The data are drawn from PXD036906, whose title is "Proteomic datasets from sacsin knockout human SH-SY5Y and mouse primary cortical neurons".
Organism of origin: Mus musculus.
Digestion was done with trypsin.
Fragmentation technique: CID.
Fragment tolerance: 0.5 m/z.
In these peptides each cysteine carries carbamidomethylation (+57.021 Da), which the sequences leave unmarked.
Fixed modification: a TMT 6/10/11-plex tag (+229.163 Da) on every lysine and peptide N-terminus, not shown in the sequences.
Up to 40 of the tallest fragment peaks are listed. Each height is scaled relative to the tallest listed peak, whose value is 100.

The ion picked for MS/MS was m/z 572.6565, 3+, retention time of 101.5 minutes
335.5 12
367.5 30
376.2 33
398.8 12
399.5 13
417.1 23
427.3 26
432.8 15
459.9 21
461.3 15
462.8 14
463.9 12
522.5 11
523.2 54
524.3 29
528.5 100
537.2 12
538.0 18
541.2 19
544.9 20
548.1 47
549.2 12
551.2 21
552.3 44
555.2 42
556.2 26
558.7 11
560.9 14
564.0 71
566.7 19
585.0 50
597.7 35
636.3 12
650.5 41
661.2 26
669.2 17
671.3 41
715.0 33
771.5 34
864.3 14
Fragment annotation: b7^2 (528.5) | b8^2 (585.0) | y4 (548.1) | b9^2 (650.5) | b11^2 (771.5) | b10^2 (715.0) | y5 (661.2) | y3 (417.1) | y7^2 (459.9) | prec-H2O^3 (566.7) | b4 (669.2) | y4+i (549.2)
Peptide: VNLLEQELMELR
Confidence: 99%
Calculated mass: 1714.9490 Da
Mass error: -0.8 ppm
Share of listed intensity explained: 38%
Backbone bonds with an ion: 7 of 11
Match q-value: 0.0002